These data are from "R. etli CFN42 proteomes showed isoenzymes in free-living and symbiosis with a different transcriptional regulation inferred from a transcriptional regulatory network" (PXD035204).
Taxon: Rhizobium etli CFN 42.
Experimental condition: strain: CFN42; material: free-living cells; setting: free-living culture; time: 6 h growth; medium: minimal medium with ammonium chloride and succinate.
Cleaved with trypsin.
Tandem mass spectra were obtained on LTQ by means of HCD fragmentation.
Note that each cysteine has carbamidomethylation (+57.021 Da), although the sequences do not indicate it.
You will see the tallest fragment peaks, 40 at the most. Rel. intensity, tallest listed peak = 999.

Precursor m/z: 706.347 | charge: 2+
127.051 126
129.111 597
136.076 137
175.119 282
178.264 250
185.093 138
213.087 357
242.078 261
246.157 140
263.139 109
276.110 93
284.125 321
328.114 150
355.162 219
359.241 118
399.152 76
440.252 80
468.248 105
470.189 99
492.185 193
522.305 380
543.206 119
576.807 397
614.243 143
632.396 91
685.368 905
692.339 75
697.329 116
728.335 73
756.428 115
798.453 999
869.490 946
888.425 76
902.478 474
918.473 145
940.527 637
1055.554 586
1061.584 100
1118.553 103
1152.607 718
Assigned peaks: 175.119 y_1, 246.157 y_2, 359.241 y_3, 522.305 y_4, 685.368 y_5, 798.453 y_6, 869.490 y_7, 940.527 y_8, 1055.554 y_9, 1152.607 y_10, 576.807 y_10^2, 543.206 b_6, 614.243 b_7, 127.051 b_2-H2O, 242.078 b_3-H2O, 185.093 internal DP-CO, 213.087 internal DP, 284.125 internal PDA, 328.114 internal DPD, 355.162 internal PDAA, 399.152 internal DPDA, 468.248 internal PDAAL, 136.076 imm. Y
Match: GSDPDAALYYLAR 99%
PTMs: none
Cleavages seen: 10 of 12
Neutral mass: 1410.679 Da